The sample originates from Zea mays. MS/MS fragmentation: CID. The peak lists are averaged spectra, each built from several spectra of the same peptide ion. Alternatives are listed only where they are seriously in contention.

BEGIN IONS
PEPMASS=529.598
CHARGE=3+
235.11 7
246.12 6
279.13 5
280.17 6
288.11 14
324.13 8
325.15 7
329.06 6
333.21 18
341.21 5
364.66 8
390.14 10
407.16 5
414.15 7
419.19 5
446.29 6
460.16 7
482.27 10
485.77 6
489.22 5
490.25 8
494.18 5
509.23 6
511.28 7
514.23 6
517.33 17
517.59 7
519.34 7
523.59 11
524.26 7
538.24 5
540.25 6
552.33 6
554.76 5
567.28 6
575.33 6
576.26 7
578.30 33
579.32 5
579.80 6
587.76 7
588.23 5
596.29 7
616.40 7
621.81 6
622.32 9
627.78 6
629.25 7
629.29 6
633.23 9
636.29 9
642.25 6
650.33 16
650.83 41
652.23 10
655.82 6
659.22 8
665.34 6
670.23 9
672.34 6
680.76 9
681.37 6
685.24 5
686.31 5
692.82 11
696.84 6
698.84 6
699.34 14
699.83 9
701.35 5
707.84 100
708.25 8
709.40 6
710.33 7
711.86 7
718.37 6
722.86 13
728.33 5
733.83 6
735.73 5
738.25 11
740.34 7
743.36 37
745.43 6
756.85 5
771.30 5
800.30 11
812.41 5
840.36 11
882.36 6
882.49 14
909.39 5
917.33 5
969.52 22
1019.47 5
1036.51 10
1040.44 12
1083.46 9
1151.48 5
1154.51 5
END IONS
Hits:
  TADGSWSHEVAISVK (confidence 0.99)
Modified residues: none
Explained intensity: 38%
Bonds covered: 12 of 14
Residues the ladder does not order: S13-K15
Assignments:
288.11 b3
333.21 y3
414.15 b5-H2O
446.29 y4
517.33 y5
523.59 precursor-H2O+++
578.30 y10++
616.40 y6
621.81 y11++
622.32 y11++ isotope
627.78 b12++
650.33 y12++
698.84 y13-H2O++
699.34 y13-NH3++
699.83 y13-NH3++ isotope
707.84 y13++
743.36 y14++
745.43 y7
882.49 y8
969.52 y9